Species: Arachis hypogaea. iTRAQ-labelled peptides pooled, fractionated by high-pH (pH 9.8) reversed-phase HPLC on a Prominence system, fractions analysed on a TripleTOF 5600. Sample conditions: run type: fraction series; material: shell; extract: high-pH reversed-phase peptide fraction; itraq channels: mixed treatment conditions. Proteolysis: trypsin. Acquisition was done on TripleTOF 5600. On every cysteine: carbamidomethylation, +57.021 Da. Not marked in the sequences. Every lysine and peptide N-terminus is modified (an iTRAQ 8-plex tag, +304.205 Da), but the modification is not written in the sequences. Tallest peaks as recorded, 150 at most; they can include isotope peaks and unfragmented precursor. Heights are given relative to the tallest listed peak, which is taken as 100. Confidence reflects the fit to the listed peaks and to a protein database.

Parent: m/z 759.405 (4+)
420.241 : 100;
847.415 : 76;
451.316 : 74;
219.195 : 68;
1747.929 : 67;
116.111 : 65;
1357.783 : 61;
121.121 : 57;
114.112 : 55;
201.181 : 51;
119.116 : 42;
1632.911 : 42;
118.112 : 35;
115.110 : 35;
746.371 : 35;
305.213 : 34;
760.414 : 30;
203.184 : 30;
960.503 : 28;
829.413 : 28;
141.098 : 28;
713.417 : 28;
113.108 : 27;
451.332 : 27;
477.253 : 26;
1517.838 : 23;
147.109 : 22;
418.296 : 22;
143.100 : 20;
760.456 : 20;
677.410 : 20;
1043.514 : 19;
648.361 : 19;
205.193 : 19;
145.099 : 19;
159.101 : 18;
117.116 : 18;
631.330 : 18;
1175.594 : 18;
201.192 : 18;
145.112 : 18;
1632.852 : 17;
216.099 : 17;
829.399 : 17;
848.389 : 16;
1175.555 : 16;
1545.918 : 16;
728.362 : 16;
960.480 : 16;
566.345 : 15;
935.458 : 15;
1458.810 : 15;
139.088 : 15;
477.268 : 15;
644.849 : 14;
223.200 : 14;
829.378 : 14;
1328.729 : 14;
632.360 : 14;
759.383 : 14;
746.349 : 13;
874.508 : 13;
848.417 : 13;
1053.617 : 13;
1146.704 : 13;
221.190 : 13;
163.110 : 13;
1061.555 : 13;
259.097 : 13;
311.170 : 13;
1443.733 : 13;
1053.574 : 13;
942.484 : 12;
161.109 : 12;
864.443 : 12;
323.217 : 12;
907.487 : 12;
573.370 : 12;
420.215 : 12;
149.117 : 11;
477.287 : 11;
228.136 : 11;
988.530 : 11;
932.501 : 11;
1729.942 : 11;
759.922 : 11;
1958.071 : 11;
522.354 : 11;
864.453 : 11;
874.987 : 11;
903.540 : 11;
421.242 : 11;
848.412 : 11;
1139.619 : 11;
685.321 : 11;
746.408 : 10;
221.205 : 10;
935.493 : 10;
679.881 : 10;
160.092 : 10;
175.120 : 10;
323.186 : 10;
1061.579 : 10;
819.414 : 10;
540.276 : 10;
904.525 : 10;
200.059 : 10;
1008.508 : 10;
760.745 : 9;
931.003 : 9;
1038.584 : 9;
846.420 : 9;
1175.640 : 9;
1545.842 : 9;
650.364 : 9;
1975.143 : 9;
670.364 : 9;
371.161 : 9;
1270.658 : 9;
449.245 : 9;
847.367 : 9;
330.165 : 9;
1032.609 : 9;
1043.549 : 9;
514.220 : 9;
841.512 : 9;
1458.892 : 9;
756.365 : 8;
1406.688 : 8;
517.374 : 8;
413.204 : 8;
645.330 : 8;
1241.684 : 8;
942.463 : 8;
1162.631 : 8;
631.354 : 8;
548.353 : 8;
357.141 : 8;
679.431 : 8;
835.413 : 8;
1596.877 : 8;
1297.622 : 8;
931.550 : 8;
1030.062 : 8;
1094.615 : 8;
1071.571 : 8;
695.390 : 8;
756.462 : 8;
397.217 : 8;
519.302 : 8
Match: N[+0.9840]GPGNTLTNLDSSTPDKFDK, probability 99%
Mods: deamidation on N1
Molecular formula: C110[13C]21H212N33[15N]3O45
Monoisotopic mass: 3033.6023 Da
Intensity explained: 36%
Bond coverage: 13 of 19
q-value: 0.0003
Measured neutral mass: 3033.591 Da
Peak labels:
y1: 451.316
y2: 566.345
y3: 713.417
y4 2+: 573.370
y6: 1357.783
y8: 1545.842
y9: 1632.911
y10: 1747.929
y11 2+: 931.003
b1: 420.241
b2: 477.268
b4: 631.330
b6: 846.420
y3-H2O: 695.390
y10-H2O: 1729.942
y12-NH3: 1958.071
y13-NH3 2+: 1030.062
b5-NH3: 728.362
b6-NH3: 829.399
b7-NH3: 942.484
b8-NH3: 1043.514
b10-NH3: 1270.658
internal PDKFD: 907.487
whole tag: 305.213
reporter ion: 113.108
reporter ion: 114.112
reporter ion: 115.110
reporter ion: 116.111
reporter ion: 117.116
reporter ion: 118.112
reporter ion: 119.116
reporter ion: 121.121
b1 M+1: 421.242